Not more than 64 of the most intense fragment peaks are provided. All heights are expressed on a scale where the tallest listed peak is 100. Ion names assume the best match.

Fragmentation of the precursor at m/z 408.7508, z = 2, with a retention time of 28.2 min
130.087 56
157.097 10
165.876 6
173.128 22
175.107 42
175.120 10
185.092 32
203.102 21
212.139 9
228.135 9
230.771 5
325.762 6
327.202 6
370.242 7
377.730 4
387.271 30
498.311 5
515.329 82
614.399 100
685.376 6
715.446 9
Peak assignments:
m/z 175.11: a2
m/z 175.12: y1
m/z 185.09: b2-H2O
m/z 203.10: b2
m/z 228.14: VQ internal
m/z 327.20: VQV internal
m/z 370.24: y3-NH3
m/z 387.27: y3
m/z 515.33: y4
m/z 614.40: y5
m/z 715.45: y6
Hits:
#1 TTVQVLR | 99%
Modified residues: none
Precursor mass error: +0.7 ppm
Explained intensity: 73%
Bonds covered: 5 of 6
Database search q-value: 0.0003
Order taken from the database: V5-L6

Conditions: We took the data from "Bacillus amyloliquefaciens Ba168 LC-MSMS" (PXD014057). Sample: Bacillus amyloliquefaciens. Recorded for this sample: strain: Ba168 (CGMCC 6462); material: culture supernatant proteins; medium: inorganic nitrogen medium (glucose, ammonium sulfate); time: 72 h; extract: ammonium sulfate precipitate, tryptic digest. Peptides were produced with trypsin as the protease. Acquisition was done on Q Exactive.